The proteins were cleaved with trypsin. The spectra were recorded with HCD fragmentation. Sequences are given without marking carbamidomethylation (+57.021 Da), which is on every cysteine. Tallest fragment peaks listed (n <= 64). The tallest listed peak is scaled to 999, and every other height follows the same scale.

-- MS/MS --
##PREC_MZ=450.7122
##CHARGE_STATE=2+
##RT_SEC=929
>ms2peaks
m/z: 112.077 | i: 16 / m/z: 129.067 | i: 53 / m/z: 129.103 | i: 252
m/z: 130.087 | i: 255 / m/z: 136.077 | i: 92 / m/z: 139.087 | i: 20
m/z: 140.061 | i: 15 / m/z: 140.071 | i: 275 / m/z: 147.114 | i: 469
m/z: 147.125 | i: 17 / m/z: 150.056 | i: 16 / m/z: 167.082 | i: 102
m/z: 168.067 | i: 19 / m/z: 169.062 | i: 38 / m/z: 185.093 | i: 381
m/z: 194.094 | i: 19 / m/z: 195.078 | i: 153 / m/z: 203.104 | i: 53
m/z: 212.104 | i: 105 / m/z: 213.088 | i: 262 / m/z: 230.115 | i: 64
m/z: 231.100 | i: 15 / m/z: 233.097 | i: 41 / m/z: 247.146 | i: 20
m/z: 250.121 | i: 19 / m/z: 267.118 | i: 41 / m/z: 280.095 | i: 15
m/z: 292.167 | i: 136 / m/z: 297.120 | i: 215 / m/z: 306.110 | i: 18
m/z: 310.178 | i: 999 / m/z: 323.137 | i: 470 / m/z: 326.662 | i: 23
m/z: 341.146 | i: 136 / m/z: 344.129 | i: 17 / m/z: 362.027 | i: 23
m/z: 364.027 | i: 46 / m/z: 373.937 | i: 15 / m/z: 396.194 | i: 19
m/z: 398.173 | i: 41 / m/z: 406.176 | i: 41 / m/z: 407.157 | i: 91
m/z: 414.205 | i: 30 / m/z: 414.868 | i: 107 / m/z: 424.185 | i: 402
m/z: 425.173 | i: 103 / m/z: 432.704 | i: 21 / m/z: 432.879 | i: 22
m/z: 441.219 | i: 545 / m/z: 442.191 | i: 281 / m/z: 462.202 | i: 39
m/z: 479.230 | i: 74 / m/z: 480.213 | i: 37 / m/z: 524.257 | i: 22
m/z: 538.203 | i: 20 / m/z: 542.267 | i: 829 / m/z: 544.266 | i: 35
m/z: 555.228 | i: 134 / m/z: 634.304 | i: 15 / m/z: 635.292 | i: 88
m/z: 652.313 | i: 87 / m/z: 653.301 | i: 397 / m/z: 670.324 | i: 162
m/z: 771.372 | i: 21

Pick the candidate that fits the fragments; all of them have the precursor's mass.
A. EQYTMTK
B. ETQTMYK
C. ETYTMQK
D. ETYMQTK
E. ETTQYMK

B (ETQTMYK). Matches among the b and y ions: 2 for A, 7 for B, 4 for C, 4 for D and 5 for E.

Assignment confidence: high, 99%
Assignments:
  129.10 y1-H2O
  130.09 y1-NH3
  136.08 imm(Y)
  147.11 y1
  203.10 a2
  212.10 int TQ-H2O
  213.09 b2-H2O
  230.12 int TQ
  231.10 b2
  233.10 int TM
  292.17 y2-H2O
  310.18 y2
  326.66 y5-H2O 2+
  341.15 b3-H2O
  441.22 y3
  462.20 int TQTM
  524.26 y4-H2O
  542.27 y4
  652.31 y5-H2O
  653.30 y5-NH3
  670.32 y5
  771.37 y6